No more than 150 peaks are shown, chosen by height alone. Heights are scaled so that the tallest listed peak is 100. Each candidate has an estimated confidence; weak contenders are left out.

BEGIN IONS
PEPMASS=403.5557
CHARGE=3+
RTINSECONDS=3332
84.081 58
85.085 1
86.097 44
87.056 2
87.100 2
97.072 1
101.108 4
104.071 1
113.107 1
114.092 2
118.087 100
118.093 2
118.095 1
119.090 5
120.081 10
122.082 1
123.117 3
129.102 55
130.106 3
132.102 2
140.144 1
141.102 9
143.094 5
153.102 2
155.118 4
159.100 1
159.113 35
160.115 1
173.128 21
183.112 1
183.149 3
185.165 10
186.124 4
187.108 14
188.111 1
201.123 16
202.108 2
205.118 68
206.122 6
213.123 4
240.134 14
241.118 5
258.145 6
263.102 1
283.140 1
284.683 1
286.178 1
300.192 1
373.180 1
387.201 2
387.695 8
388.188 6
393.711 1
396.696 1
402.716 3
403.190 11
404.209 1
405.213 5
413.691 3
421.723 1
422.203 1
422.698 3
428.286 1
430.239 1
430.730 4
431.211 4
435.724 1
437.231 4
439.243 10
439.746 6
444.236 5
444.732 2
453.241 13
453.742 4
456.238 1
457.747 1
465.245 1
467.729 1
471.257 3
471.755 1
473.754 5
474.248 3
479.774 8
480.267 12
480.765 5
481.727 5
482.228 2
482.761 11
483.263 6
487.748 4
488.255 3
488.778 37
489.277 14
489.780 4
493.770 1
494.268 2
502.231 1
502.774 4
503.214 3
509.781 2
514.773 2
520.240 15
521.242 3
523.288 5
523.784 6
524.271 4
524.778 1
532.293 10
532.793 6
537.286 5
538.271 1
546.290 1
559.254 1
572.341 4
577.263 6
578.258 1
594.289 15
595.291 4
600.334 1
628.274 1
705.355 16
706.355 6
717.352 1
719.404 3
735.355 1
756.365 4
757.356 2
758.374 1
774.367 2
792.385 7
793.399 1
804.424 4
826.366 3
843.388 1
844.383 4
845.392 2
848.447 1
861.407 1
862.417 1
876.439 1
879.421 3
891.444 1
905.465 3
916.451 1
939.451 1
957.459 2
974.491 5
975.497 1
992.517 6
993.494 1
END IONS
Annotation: Imm-K-NH3 at 84.081, Imm-K-NH3 M+1 at 85.085, Imm-L/I at 86.097, Imm-L/I M+1 at 87.100, a1 at 101.108, y1 at 118.087, y1 M+1 at 119.090, Imm-F at 120.081, internal-SL-CO at 173.128, internal-SL-H2O at 183.112, internal-GK at 186.124, y2-H2O at 187.108, y2-H2O M+1 at 188.111, internal-SL at 201.123, y2 at 205.118, y2 M+1 at 206.122, b2-H2O at 240.134, b2-NH3 at 241.118, b2 at 258.145, internal-FD at 263.102, y3-H2O at 286.178, internal-SLV at 300.192, b3-H2O at 387.201, b7-H2O++ at 387.695, b3-NH3 at 388.188, b7++ at 396.696, b3 at 405.213, internal-KSLV at 428.286, b8-H2O++ at 444.236, b8++ at 453.241, b8++ M+1 at 453.742, b9-H2O++ at 493.770, b4-H2O at 502.231, b9++ at 502.774, b4-NH3 at 503.214, b4 at 520.240, b4 M+1 at 521.242, b10-H2O++ at 537.286, b10++ at 546.290, b5-H2O at 559.254, b5 at 577.263, b6 at 705.355, b6 M+1 at 706.355, b7 at 792.385, b8 at 905.465
Top hit: KEFDGKSLVSV
Certainty: 0.99
Other possibilities: n/a
Mods: none
Chemical formula: C54H89N13O18
Calculated mass: 1207.6449 Da
Bond coverage: 9 of 10

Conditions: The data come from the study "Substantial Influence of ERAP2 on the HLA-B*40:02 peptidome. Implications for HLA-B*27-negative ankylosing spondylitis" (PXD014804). Material from Homo sapiens was analysed. Recorded for this sample: strain: HMy2.C1R transfected with HLA-B*40:02; material: B lymphoblastoid cells; extract: HLA class I-bound peptides (W6/32 immunoaffinity, acid elution). Which protease was used? None; the peptides were measured undigested. How were the spectra acquired? On Q Exactive, using HCD.